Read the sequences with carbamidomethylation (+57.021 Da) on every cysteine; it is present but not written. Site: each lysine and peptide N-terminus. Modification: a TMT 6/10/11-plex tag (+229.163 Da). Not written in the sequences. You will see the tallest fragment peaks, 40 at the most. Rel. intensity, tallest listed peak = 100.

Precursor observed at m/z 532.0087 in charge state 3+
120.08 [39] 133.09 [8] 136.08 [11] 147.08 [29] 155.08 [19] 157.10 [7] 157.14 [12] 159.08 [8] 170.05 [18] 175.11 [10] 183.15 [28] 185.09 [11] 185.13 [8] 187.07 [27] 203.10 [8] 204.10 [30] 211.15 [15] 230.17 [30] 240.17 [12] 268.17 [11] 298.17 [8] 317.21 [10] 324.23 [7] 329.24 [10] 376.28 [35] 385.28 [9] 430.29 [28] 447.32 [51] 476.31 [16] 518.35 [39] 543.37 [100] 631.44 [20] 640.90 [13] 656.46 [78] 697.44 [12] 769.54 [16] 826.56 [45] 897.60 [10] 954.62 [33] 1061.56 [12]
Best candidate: SILIIGAGPIIIGQ
Assignment confidence: very high
Runners-up: nothing close
Modifications: only the fixed ones | Formula: C72[13C]4H133N16[15N]O19 | Theoretical neutral mass: 1593.0068 Da | Error: -1.6 ppm | Explained intensity: 59% | Backbone bonds with an ion: 10 of 13 | Protein match: Carbamoyl phosphate synthase large chain (carB2, Q0K8Y0) | Observed mass: 1593.004 Da
Peak annotations:
y1: 147.08
y2: 204.10
y7: 697.44
b1: 317.21
b2: 430.29
b3: 543.37
b4: 656.46
b5: 769.54
b6: 826.56
b7: 897.60
b8: 954.62
y2-NH3: 187.07
int GP: 155.08
int PI-CO: 183.15
int PI: 211.15
int GPI: 268.17
int PII: 324.23
whole tag: 230.17

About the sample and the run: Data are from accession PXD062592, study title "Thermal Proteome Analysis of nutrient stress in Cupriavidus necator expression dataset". The biological source of the sample is Cupriavidus necator H16. Experimental condition: strain: H16; material: cells. Cleaved with trypsin. Instrument for these spectra: Q Exactive. Multiply charged fragments may be listed at their singly charged m/z, since the data were charge-deconvoluted.